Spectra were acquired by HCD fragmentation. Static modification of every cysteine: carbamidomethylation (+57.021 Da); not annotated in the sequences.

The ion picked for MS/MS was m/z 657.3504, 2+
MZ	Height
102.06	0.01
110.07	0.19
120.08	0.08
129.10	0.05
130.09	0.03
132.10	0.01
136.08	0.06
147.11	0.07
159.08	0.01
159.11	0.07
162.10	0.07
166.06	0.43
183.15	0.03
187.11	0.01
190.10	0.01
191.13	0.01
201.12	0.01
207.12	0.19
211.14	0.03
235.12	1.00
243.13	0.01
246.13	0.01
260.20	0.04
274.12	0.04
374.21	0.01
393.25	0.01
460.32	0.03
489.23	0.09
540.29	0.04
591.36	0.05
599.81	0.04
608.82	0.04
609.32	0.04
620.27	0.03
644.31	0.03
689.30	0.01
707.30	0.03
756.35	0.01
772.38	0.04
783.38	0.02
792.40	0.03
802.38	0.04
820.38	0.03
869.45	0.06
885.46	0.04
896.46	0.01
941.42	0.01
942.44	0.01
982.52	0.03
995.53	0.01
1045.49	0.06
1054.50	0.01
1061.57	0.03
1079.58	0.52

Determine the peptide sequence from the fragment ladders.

Precursor m/z = 657.3504, charge = 2+, neutral mass = 1312.686 Da.

For the y series, read from the C-terminus and start from water plus a proton (19.018):
y1 147.11: +128.09 = K
y2 260.20: +113.09 = L/I
y4 460.32: +200.12 = a gap that could be L/I + S, or T + V
y5 591.36: +131.04 = M
y7 869.45: +278.09 = a gap that could be D + Y, or F + M, or M + M(+15.99)
y8 982.52: +113.07 = L/I
y9 1079.58: +97.06 = P
Taking the last y ion from MH+ leaves 234.11 = a gap that could be A + Y, or F + S, or H + P

b series, reading in from the N-terminus, initial value a proton (1.007):
b2 235.12: +234.11 = a gap that could be A + Y, or F + S, or H + P
b(n) 941.42: +706.30 = an unresolved gap
b(n) 1054.50: +113.08 = L/I
From the end of the b ladder to the whole peptide (MH+, less water): 241.18 = a gap that could be K + L/I

Joining the ladders at b 941.42 and y 460.32: 87.04 = S

From these steps alone: [234.11 Da]PL[278.09 Da]MSLLK. Each L may be isoleucine.

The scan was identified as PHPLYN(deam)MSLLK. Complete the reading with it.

PH accounts for the 234.11 gap (calc. 234.112).
YN(deam) accounts for the 278.09 gap (calc. 278.090).
The peptide's calculated mass is 1312.685 Da.

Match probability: 99%
Marked peaks: 110.07 imm(H) | 129.10 y1-H2O | 130.09 y1-NH3 | 136.08 imm(Y) | 147.11 y1 | 183.15 internal-PL-CO | 201.12 internal-SL | 207.12 a2 | 211.14 internal-PL | 235.12 b2 | 260.20 y2 | 374.21 internal-PLY | 460.32 y4 | 489.23 internal-PLYN(deam) | 540.29 y9(2+) | 591.36 y5 | 599.81 y10-H2O(2+) | 608.82 y10(2+) | 609.32 y10(2+) isotope | 620.27 internal-PLYN(deam)M | 707.30 internal-PLYN(deam)MS | 869.45 y7 | 941.42 b8 | 982.52 y8 | 1054.50 b9 | 1061.57 y9-H2O | 1079.58 y9